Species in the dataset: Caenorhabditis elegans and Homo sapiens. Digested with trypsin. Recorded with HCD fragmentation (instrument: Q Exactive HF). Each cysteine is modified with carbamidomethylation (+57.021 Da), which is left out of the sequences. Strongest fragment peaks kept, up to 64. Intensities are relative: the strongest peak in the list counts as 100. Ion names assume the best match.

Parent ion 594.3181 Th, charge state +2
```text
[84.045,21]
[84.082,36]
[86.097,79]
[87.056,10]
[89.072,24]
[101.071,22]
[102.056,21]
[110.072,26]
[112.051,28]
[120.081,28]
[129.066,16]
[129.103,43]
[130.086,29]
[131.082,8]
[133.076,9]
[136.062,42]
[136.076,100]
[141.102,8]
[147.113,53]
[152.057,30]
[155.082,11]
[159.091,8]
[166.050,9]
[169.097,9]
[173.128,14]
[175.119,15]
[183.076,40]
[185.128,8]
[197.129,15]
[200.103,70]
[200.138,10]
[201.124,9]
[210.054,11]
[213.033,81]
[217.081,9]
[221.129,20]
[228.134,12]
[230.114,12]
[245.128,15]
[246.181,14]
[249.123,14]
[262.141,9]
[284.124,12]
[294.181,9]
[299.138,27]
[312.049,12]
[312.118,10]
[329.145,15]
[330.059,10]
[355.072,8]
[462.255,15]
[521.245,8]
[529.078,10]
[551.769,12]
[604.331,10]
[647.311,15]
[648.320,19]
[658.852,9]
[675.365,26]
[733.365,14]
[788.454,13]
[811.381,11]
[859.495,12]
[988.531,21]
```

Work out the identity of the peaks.
y1: 147.113
y2: 246.181
y4: 462.255
y6: 604.331
y7: 675.365
y8: 788.454
y9: 859.495
y10: 988.531
b2: 200.103
b3: 329.145
y1-H2O: 129.103
y1-NH3: 130.086
b2-NH3: 183.076
b3-NH3: 312.118
int(AAS): 230.114
Imm-E-H2O: 84.045
Imm-K-NH3: 84.082
Imm-L/I: 86.097
Imm-Q: 101.071
Imm-E: 102.056

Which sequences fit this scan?
AQEALAAASEVK (0.99)